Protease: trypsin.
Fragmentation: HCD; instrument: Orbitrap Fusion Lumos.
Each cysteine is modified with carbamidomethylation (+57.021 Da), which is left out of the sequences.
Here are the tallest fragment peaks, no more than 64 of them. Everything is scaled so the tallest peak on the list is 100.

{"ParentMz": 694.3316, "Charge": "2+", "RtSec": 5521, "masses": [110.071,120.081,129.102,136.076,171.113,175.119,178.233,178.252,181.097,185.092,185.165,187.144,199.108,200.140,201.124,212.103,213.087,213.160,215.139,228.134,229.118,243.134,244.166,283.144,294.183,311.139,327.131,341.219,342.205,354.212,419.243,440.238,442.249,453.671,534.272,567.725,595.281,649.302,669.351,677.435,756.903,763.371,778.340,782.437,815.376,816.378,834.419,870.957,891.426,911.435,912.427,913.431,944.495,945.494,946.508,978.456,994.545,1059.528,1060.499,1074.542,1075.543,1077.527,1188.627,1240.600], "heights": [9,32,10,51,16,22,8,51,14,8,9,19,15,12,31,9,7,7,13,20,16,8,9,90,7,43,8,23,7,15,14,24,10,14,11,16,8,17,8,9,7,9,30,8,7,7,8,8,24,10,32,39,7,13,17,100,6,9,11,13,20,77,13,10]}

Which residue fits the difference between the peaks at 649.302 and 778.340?
A residue mass of 129.043, that of glutamate (E), matches the observed gap of 129.038.

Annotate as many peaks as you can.
978.456  y8
283.144  a2
1077.527  y9
136.076  immonium Y
311.139  b2
120.081  immonium F
201.124  int SL
778.340  y6
891.426  y7
175.119  y1
649.302  y5
229.118  int DL
419.243  y3
215.139  int LE-28
1060.499  y9-17
534.272  y4
1240.600  y10
243.134  int LE

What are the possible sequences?
FYVSLEDDLMR
Confidence: almost certain, 99%

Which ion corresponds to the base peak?
The ion y8 accounts for m/z 978.456: the last 8 residues (SLEDDLMR), charge 1+.

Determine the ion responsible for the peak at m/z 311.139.
For m/z 311.139, the assignment is b2: the first 2 residues (FY), charge 1+.

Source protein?
Protein translocase subunit SecA (secA, Q2RLX5), residues 596 to 606 (not unique: other genes encoding it, 1).